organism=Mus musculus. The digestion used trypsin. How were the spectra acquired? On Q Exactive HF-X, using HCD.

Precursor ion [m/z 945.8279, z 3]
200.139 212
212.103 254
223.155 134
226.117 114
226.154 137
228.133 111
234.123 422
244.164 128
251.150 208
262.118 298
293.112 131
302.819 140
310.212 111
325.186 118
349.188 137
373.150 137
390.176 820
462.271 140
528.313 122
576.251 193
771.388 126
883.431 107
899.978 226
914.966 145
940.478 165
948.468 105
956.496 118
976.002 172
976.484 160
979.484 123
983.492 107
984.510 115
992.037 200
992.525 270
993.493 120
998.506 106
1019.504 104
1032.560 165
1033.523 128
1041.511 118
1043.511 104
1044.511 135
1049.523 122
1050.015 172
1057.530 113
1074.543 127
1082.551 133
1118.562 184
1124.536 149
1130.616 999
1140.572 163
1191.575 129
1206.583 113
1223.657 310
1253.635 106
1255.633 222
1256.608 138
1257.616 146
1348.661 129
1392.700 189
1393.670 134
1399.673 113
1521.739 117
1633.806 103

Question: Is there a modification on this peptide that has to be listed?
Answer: No modifications to list.

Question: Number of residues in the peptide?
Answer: It has 24 residues.

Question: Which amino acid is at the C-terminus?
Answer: Lysine, symbol K.

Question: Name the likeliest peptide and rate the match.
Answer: NFQWPVLAFVIQHHDLEGLEIAMK
Certainty: 0.99

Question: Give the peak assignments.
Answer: 349.188 y3 +AMK; 462.271 y4 +I; 1118.562 y10; 1255.633 y11 +H; 1392.700 y12 +H; 1633.806 y14 +IQ; 940.478 y16(2+) +FV; 976.002 y17(2+) +A; 1032.560 y18(2+) +L; 1130.616 y20(2+) +PV; 1223.657 y21(2+) +W; 262.118 b2 +NF; 390.176 b3 +Q; 576.251 b4 +W; 956.496 b8; 373.150 b3-17; 1057.530 b18-18(2+); 234.123 a2; 310.212 PVL internal; 528.313 PVLAF internal

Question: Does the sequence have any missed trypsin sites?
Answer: No site was missed.